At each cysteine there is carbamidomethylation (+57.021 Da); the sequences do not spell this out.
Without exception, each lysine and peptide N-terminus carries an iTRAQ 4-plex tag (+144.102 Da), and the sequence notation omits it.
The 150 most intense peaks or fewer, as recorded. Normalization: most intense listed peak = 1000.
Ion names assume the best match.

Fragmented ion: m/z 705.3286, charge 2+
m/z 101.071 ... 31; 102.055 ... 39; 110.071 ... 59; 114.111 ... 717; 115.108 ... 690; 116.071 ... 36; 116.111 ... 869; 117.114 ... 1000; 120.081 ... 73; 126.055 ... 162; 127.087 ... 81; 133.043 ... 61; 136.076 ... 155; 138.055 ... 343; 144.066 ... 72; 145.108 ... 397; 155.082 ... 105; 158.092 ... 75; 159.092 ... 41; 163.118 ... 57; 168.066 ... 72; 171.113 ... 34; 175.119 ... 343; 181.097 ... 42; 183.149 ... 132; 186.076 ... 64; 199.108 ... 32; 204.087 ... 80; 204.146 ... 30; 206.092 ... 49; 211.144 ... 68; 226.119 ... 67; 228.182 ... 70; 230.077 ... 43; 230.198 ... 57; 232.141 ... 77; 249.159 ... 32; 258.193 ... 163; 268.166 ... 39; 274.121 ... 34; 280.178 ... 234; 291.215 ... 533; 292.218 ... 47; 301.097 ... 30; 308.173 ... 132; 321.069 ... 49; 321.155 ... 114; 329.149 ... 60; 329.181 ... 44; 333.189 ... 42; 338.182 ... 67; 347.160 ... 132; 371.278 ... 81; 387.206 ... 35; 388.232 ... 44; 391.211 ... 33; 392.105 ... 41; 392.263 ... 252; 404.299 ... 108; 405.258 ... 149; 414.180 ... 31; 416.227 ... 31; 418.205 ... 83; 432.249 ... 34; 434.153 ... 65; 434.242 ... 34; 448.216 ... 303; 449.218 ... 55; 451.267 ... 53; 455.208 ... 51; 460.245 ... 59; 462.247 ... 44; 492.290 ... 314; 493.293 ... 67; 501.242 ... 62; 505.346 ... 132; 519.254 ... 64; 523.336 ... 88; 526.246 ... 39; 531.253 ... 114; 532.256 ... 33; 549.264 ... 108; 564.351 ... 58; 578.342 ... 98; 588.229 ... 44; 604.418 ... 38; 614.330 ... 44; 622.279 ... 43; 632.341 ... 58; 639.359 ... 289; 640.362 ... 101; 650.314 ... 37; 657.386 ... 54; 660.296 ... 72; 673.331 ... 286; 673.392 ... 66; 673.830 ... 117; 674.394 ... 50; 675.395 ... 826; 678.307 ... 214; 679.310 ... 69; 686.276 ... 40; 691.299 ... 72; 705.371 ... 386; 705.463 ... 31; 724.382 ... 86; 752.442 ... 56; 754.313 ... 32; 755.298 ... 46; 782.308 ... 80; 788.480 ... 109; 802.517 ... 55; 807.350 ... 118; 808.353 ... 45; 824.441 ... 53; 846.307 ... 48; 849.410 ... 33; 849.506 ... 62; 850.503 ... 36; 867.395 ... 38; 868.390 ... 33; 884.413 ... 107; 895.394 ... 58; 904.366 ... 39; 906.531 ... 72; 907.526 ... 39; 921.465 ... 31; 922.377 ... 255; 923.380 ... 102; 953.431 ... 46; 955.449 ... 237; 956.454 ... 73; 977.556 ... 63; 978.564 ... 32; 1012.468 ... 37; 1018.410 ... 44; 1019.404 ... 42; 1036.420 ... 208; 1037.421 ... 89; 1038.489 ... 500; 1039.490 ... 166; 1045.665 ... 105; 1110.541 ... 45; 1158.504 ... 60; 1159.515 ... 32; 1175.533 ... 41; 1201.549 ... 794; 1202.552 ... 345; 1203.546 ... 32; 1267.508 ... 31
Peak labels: [(175.119, "y1 +R"), (338.182, "y2 +Y"), (451.267, "y3 +L"), (564.351, "y4 +L"), (724.382, "y5 +C"), (884.413, "y6 +C"), (955.449, "y7 +A"), (308.173, "b1 +Y"), (455.208, "b2 +M(ox)"), (526.246, "b3 +A"), (686.276, "b4 +C"), (846.307, "b5 +C"), (158.092, "y1-NH3"), (321.155, "y2-NH3"), (434.242, "y3-NH3"), (1038.489, "y8-CH4SO"), (391.211, "b2-CH4SO"), (462.247, "b3-CH4SO"), (622.279, "b4-CH4SO"), (782.308, "b5-CH4SO"), (895.394, "b6-CH4SO"), (280.178, "a1"), (673.331, "precursor-CH4SO²⁺"), (133.043, "Imm-C(cam)"), (136.076, "Imm-Y"), (145.108, "intact tag"), (114.111, "reporter"), (115.108, "reporter"), (116.111, "reporter"), (117.114, "reporter"), (673.830, "precursor-CH4SO²⁺ M+1"), (956.454, "y7 M+1"), (1039.490, "y8-CH4SO M+1")]
Proposed sequence: YM(ox)ACCLLYR
Chance of being right: 90%
PTMs: oxidation on M2 | Chemical formula: C58[13C]3H96N15[15N]O16S3 | Calculated monoisotopic mass: 1408.6423 Da | Precursor mass error: +0.2 ppm | Cleavages seen: 8 of 8 | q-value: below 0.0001 | Precursor neutral mass: 1408.643 Da

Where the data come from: The origin of the sample is Mus musculus. Sample conditions: material: sperm; itraq mix: Cmtm4 knockout and wild type. Proteolytic enzyme: trypsin. Spectra were acquired on Q Exactive.